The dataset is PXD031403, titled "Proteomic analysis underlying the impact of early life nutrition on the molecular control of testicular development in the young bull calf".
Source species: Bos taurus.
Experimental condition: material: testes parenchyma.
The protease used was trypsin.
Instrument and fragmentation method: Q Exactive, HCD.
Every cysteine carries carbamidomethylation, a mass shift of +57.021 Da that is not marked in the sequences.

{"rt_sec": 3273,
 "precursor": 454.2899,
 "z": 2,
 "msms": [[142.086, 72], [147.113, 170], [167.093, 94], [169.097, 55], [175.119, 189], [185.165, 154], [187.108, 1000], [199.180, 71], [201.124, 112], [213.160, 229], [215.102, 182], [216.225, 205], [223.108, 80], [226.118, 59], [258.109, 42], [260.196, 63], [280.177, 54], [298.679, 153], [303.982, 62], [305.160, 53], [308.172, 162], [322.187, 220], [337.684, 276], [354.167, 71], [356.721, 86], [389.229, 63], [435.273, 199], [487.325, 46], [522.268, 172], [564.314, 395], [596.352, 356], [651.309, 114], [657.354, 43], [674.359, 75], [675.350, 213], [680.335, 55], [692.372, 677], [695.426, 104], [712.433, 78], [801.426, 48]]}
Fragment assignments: 175.119 y1 +R, 322.187 y2 +F, 435.273 y3 +L, 695.426 y5 +FI, 213.160 b2 +VL, 305.160 y2-17, 185.165 a2
Putative peptide: VLFILFR
Probability correct: 55%
Next best: VLVPQVPR, 10%
Neutral mass: 906.565 Da